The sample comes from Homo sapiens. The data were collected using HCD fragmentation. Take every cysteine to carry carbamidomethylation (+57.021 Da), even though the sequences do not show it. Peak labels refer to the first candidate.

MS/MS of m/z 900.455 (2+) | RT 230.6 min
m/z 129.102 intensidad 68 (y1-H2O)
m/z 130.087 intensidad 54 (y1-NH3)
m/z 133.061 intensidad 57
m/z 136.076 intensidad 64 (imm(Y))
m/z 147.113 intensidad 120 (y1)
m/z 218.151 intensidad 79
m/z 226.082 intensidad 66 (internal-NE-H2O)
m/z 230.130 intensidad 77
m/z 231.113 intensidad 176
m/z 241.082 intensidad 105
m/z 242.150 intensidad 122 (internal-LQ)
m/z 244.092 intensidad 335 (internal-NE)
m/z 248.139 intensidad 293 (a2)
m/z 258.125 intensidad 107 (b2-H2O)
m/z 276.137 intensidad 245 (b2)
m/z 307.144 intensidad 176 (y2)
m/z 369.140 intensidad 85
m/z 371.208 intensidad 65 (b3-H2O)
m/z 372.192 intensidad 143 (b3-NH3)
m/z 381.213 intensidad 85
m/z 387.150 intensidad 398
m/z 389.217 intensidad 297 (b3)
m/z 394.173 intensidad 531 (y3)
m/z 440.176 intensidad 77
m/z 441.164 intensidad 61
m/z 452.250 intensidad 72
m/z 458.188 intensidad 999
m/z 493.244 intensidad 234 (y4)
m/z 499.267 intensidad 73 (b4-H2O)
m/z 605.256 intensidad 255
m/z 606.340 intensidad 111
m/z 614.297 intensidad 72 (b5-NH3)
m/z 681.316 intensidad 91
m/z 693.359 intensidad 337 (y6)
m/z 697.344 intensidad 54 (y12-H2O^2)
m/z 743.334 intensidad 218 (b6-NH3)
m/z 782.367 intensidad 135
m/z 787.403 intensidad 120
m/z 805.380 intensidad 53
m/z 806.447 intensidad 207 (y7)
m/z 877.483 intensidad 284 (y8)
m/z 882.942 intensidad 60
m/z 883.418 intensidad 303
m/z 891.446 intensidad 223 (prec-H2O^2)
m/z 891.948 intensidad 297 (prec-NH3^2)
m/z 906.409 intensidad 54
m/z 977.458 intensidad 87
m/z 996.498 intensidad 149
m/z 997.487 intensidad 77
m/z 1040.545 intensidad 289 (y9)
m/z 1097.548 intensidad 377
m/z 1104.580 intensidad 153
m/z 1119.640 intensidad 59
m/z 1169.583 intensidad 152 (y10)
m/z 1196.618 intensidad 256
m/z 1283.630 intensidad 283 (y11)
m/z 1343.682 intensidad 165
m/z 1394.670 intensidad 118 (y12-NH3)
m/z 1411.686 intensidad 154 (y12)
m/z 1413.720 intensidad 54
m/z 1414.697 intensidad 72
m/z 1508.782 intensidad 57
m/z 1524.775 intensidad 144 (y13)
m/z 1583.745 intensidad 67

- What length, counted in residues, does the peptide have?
  It contains 15 residues.

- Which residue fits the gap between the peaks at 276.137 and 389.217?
  Gap: 113.080 | Match: leucine or isoleucine (L/I) | Residue mass: 113.084

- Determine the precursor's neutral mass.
  Take the m/z, subtract 1.00728, multiply what remains by 2, and you get 1798.895 Da.

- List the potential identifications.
  QFLQNEYALSLVSCK (prob. 0.99)

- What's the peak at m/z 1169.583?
  The peak at m/z 1169.583 comes from y10, that is, the last 10 residues (EYALSLVSCK), charge 1+.

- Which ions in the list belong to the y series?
  y1, y2, y3, y4, y6, y7, y8, y9, y10, y11, y12 and y13.

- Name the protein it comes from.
  DNA damage-binding protein 1 (DDB1, Q16531), residues 806 to 820.

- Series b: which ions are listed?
  b2 and b3.